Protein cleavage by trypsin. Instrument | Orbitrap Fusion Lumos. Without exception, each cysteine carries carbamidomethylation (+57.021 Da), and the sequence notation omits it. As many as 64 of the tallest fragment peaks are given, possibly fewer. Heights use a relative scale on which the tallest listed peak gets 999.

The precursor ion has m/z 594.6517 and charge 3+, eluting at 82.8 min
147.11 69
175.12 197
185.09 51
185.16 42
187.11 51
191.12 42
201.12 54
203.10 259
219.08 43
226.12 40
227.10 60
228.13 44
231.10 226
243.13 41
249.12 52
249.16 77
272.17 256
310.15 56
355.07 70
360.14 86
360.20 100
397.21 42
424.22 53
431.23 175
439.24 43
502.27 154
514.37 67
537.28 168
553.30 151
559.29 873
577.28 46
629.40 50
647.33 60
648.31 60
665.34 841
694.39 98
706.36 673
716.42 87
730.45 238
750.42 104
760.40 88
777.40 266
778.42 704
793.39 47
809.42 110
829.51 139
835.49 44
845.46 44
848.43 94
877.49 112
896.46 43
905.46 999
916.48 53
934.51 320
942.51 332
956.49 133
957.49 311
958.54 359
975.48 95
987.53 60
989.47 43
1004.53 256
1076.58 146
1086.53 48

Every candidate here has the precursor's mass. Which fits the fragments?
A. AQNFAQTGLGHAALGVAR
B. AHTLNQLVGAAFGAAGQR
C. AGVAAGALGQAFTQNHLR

AHTLNQLVGAAFGAAGQR, option B. Matched b and y ions stand at 1 for A, 18 for B and 2 for C.

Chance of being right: 99%
Assignments:
y1: 175.12
y3: 360.20
y4: 431.23
y5: 502.27
y6: 559.29
y7: 706.36
y8: 777.40
y9: 848.43
y10: 905.46
y11: 1004.53
b3: 310.15
b5: 537.28
b6: 665.34
b7: 778.42
b8: 877.49
b8^2: 439.24
b9: 934.51
b11: 1076.58
b6-H2O: 647.33
b6-NH3: 648.31
b10-H2O: 987.53
a7: 750.42
int(LN): 228.13
Likely also present: TEEVTDLLLR (2+), giving b2 231.10, y4 514.37, y5 629.40, y6 730.45, y7 829.51